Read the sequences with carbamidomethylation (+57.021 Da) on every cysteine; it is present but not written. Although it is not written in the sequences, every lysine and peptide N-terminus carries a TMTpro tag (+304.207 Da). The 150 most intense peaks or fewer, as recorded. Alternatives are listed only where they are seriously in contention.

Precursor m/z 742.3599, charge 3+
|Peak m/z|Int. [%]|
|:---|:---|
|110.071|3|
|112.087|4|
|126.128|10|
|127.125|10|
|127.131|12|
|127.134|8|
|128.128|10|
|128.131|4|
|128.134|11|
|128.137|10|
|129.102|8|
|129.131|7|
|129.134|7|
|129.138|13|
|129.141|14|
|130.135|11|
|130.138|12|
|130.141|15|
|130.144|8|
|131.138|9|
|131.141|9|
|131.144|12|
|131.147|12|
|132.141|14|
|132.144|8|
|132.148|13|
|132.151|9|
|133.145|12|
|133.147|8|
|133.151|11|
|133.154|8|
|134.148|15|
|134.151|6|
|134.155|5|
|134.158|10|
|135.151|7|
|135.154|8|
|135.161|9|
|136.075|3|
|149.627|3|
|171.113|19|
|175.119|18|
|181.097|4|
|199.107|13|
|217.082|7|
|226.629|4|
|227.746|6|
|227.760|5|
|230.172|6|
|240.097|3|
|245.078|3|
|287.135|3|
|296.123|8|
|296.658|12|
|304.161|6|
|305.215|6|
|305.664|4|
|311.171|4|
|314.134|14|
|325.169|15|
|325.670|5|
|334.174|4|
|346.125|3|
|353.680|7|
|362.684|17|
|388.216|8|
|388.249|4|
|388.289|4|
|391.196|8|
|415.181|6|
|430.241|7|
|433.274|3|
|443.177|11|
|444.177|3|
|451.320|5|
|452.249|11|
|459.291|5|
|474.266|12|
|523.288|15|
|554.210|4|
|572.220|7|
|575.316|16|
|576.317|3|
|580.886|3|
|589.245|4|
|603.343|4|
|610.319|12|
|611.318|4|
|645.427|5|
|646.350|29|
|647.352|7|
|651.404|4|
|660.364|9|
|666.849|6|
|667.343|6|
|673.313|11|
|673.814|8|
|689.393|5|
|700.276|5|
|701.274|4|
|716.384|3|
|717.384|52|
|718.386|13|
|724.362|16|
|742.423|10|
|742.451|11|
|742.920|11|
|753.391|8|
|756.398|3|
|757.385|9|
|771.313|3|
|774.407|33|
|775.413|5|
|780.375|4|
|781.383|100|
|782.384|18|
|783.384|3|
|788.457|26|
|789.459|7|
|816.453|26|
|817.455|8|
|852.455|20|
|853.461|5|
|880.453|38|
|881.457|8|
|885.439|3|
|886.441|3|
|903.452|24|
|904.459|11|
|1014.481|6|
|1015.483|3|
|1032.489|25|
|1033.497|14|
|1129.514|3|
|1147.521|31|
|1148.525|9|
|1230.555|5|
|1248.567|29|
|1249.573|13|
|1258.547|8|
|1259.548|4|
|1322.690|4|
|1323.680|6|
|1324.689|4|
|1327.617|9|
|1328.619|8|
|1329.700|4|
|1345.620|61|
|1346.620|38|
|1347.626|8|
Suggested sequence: M(+15.99)ASGGGVPTDEEQATGLER
Probability correct: 99%
Other candidates: none in contention
Calculated mass: 2224.0602 Da; Precursor error: -1.1 ppm; Explained intensity: 82%; Protein match: Cytochrome c oxidase subunit 5B, mitochondrial (COX5B, P10606); Organism: Homo sapiens
Assignments:
mz,ion
112.087,imm R-17
126.128,reporter ion
127.125,reporter ion
127.131,reporter ion
127.134,reporter ion
128.128,reporter ion
128.131,reporter ion
128.134,reporter ion
128.137,reporter ion
129.131,reporter ion
129.134,reporter ion
129.138,reporter ion
129.141,reporter ion
130.135,reporter ion
130.138,reporter ion
130.141,reporter ion
130.144,reporter ion
131.138,reporter ion
131.141,reporter ion
131.144,reporter ion
131.147,reporter ion
132.141,reporter ion
132.144,reporter ion
132.148,reporter ion
132.151,reporter ion
133.145,reporter ion
133.147,reporter ion
133.151,reporter ion
133.154,reporter ion
134.148,reporter ion
134.151,reporter ion
134.155,reporter ion
134.158,reporter ion
135.151,reporter ion
135.154,reporter ion
135.161,reporter ion
171.113,internal GL
175.119,y1
181.097,internal PT-18
199.107,internal PT
217.082,internal TD
245.078,internal DE
287.135,y2-17
296.123,internal PTD-18
304.161,y2
305.215,tag ion
311.171,internal GGVP
314.134,internal PTD
346.125,internal TDE
443.177,internal PTDE
444.177,internal PTDE+i
452.249,b1
459.291,b2-64
474.266,y4
523.288,b2
572.220,internal PTDEE
575.316,y5
576.317,y5+i
603.343,b4-64
610.319,b3
611.318,b3+i
646.350,y6
647.352,y6+i
660.364,b5-64
667.343,b4
673.313,y12^2
673.814,y12^2+i
700.276,internal PTDEEQ
701.274,internal PTDEEQ+i
717.384,b6-64
718.386,b6-64+i
724.362,b5
753.391,a6
756.398,y7-18
757.385,y7-17
774.407,y7
775.413,y7+i
781.383,b6
782.384,b6+i
783.384,b6+2i
816.453,b7-64
817.455,b7-64+i
852.455,a7
853.461,a7+i
880.453,b7
881.457,b7+i
885.439,y8-18
886.441,y8-18+i
903.452,y8
904.459,y8+i
1014.481,y9-18
1015.483,y9-18+i
1032.489,y9
1033.497,y9+i
1129.514,y10-18
1147.521,y10
1148.525,y10+i
1230.555,y11-18
1248.567,y11
1249.573,y11+i
1327.617,y12-18
1328.619,y12-18+i
1345.620,y12
1346.620,y12+i
1347.626,y12+2i

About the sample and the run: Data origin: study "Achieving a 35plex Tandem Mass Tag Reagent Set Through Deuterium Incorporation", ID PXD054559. Sample organism: Homo sapiens. Sample conditions: material: cells. The proteins were cleaved with trypsin. Ions fragmented via HCD.